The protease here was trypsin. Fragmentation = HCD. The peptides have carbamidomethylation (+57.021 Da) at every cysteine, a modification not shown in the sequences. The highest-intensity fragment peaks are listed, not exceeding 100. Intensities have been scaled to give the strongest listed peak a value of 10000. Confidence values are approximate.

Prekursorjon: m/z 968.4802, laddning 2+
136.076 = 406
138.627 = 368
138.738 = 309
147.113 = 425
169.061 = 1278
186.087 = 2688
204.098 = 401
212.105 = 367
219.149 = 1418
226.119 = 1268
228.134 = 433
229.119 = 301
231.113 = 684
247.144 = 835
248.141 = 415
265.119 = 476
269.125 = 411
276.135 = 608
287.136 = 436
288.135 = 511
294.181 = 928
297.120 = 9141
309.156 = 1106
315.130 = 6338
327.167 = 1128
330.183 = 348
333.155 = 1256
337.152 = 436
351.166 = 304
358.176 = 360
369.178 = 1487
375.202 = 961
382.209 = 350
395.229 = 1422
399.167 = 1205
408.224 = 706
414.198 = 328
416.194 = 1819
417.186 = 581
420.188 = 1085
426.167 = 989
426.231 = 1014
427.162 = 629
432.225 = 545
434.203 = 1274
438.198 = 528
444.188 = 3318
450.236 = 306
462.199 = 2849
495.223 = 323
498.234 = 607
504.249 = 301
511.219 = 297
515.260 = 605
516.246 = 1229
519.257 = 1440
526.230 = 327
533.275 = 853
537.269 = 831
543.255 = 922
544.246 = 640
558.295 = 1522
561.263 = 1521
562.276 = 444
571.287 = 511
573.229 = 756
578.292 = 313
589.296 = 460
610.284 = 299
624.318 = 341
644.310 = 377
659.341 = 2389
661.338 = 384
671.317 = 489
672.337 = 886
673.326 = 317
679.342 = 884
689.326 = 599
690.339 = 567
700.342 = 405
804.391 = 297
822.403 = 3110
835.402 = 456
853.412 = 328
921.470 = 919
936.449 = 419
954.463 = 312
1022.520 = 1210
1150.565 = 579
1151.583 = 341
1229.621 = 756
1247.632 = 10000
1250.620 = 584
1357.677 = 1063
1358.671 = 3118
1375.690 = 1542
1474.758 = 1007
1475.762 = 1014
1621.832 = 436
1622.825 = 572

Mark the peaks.
1247.63 y10 | 297.12 b3-H2O | 315.13 b3 | 444.19 b4-H2O | 1358.67 y11-NH3 | 822.40 y6 | 462.20 b4 | 186.09 internal-GQ | 659.34 y5 | 1375.69 y11 | 558.30 y4 | 561.26 b5 | 395.23 y3 | 219.15 internal-FV-CO | 169.06 b2-H2O | 434.20 a4 | 226.12 internal-QP | 333.16 internal-GQF | 1022.52 y8 | 327.17 internal-PQT | 309.16 internal-PQT-H2O | 1357.68 y11-H2O | 1475.76 y12 isotope | 426.23 internal-PQTV | 1474.76 y12 | 375.20 internal-QFV | 294.18 y2 | 543.26 b5-H2O | 921.47 y7 | 679.34 y11-H2O++ | 533.28 a5 | 247.14 internal-FV | 1229.62 y10-H2O | 544.25 b5-NH3 | 276.14 internal-QF | 689.33 b6 | 1622.83 y13 isotope | 432.23 internal-GQFV | 671.32 b6-H2O | 265.12 internal-YT | 589.30 internal-PQTVY | 1621.83 y13 | 287.14 a3 | 228.13 internal-VQ | 147.11 y1 | 248.14 internal-QF-CO | 136.08 imm. Y | 624.32 y10++ | 804.39 y6-H2O

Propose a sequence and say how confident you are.
EGQFVQPQTVYTYTFK (secure)

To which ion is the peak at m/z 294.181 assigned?
Assignment for m/z 294.181: y2, i.e. the last 2 residues (FK), charge 1+.

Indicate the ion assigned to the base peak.
What appears at m/z 1247.632 is y10, namely the last 10 residues (PQTVYTYTFK), charge 1+.

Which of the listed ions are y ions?
y1, y2, y3, y4, y5, y6, y7, y8, y10, y11, y12 and y13.

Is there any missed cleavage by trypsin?
Zero missed sites.